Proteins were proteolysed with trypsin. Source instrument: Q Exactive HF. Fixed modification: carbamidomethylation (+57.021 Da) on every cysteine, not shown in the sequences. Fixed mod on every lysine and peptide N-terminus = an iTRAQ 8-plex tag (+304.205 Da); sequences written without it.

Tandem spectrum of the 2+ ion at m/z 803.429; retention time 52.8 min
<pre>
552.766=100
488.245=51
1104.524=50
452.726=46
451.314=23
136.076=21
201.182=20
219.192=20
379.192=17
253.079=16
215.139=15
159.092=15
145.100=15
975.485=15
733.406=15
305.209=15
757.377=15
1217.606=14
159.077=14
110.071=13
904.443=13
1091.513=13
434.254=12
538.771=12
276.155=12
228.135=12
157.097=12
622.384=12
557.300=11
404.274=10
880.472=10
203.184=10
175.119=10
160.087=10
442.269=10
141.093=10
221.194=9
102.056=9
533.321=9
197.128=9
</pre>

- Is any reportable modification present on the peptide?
  No, none to report.

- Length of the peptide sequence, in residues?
  The peptide is 12 residues long.

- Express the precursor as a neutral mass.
  1604.843 Da, where the mass equals 2 times (m/z − 1.00728).

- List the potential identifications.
  1. HDAEFAEILTGV (confidence 99%)

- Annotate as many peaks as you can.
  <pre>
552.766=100 [b7^2]
488.245=51 [b6^2]
1104.524=50 [b7]
452.726=46 [?]
451.314=23 [?]
136.076=21 [?]
201.182=20 [?]
219.192=20 [?]
379.192=17 [?]
253.079=16 [?]
215.139=15 [LT internal]
159.092=15 [?]
145.100=15 [?]
975.485=15 [b6]
733.406=15 [?]
305.209=15 [?]
757.377=15 [b4]
1217.606=14 [b8]
159.077=14 [TG internal]
110.071=13 [imm(H)]
904.443=13 [b5]
1091.513=13 [?]
434.254=12 [?]
538.771=12 [?]
276.155=12 [y3]
228.135=12 [?]
157.097=12 [y2-H2O]
622.384=12 [?]
557.300=11 [b2]
404.274=10 [?]
880.472=10 [?]
203.184=10 [?]
175.119=10 [?]
160.087=10 [?]
442.269=10 [b1]
141.093=10 [?]
221.194=9 [?]
102.056=9 [imm(E)]
533.321=9 [?]
197.128=9 [LT-H2O internal]
</pre>

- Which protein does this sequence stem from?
  Apoptosis inhibitor (C7M84_000538, A0A3R7MEY7), residues 24 to 35.

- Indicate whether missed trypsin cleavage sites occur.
  None.